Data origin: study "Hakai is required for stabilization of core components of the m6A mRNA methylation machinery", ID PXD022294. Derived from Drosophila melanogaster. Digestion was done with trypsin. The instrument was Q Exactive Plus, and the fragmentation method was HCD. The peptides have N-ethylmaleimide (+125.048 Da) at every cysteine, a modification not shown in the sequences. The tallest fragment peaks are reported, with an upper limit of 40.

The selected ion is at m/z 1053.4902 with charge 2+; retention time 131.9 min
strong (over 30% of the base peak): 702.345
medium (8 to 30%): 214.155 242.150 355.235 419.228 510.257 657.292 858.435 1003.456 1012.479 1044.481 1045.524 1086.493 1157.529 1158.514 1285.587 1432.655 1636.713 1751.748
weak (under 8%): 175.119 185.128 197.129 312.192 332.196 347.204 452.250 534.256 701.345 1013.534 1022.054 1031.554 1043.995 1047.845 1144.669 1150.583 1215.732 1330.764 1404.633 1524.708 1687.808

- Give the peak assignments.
  185.128	y1 +R(+10.01)
332.196	y2 +F
419.228	y3 +S
534.256	y4 +D
702.345	y6 +PA
858.435	y8 +GV
1086.493	y9 +C
1157.529	y10 +A
1285.587	y11 +Q
1432.655	y12 +F
1636.713	y14 +GM(+15.99)
1751.748	y15 +D
242.150	b2 +QL
355.235	b3 +L
1404.633	b12
452.250	b4-H2O
510.257	b5-NH3
657.292	b6-NH3
1003.456	b9-NH3
214.155	a2
1044.481	precursor-H2O^2+
197.129	int VP

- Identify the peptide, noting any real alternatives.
  QLLDGM(+15.99)FQACGVPADSFR(+10.01)
Est. probability: 99%
Other possibilities: none

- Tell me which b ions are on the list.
  b2, b3 and b12.